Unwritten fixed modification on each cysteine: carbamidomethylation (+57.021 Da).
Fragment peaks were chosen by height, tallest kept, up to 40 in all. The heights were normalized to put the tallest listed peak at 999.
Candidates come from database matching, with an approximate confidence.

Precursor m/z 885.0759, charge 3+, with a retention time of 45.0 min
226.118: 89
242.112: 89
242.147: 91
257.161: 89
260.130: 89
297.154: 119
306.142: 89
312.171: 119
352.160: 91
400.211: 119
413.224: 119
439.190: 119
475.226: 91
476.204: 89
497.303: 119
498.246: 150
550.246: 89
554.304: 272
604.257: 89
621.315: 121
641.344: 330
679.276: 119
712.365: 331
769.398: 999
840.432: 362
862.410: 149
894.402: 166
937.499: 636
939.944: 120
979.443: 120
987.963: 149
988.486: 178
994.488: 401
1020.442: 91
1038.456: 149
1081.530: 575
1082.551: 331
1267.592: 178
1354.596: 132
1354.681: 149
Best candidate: GFTGMQGPPGPSGQSGESGPAGASGPAGPR
Reliability: 90%
Modified residues: none | Precursor error: +2.7 ppm | Intensity explained: 67% | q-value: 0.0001 | Measured neutral mass: 2652.206 Da
Ion assignments: 226.118 (int(GPA)); 242.112 (int(GPS)); 297.154 (int(PAGA)); 306.142 (b3+); 312.171 (y3-NH3+); 476.204 (b5-H2O+); 554.304 (y6+); 604.257 (b6-H2O+); 641.344 (y7+); 679.276 (b7+); 712.365 (y8+); 769.398 (y9+); 840.432 (y10+); 862.410 (y20++); 937.499 (y11+); 979.443 (y23-NH3++); 987.963 (y23++); 994.488 (y12+); 1081.530 (y13+); 1267.592 (y15+)

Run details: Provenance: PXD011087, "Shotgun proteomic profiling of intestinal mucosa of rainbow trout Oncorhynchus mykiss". Sample species: Oncorhynchus mykiss. The sample: material: posterior intestinal mucosa; treatment: mock exposure (sterile tryptic soya broth); time: 3 days post exposure; extract: FASP tryptic digest. The digest was prepared with trypsin. The mass spectrometer used for acquisition was TripleTOF 5600.